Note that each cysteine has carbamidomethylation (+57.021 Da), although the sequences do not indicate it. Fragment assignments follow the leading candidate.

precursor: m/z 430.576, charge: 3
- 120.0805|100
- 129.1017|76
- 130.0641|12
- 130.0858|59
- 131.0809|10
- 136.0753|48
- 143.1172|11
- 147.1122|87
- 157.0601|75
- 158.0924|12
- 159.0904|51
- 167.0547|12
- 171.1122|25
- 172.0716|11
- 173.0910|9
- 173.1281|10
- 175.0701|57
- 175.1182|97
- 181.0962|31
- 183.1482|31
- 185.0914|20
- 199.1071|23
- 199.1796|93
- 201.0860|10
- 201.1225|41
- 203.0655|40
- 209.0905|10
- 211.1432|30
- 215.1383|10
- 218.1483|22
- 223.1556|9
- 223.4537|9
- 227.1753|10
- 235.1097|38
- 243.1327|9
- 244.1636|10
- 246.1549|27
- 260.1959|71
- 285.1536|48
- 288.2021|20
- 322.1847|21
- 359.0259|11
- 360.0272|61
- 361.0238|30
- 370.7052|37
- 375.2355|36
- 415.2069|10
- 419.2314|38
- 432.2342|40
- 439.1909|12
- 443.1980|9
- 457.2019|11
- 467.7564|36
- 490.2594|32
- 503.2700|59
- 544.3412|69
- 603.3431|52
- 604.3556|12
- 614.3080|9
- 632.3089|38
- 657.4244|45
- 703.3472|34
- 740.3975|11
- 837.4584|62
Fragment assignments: y_1 (175.1182), y_2 (288.2021), y_3 (375.2355), y_4 (490.2594), y_5 (603.3431), y_6 (740.3975), y_6++ (370.7052), y_7 (837.4584), y_7++ (419.2314), y_8++ (467.7564), b_2 (227.1753), y_1-NH3 (158.0924), a_2 (199.1796)
Plausible peptides:
- LIEPPHIDSLR (confidence 99%)
Chemical formula: C58H96N16O17; Backbone bonds with an ion: 9 of 10; Protein match: Putative ATP-dependent RNA helicase DHX57 (Dhx57, Q6P5D3)

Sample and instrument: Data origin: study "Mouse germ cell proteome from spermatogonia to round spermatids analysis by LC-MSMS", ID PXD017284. Sample source (organism): Mus musculus. Sample conditions: material: male germ cells; fraction: fraction 2. Proteins were cut into peptides with trypsin. Acquisition details: instrument Q Exactive HF, fragmentation HCD.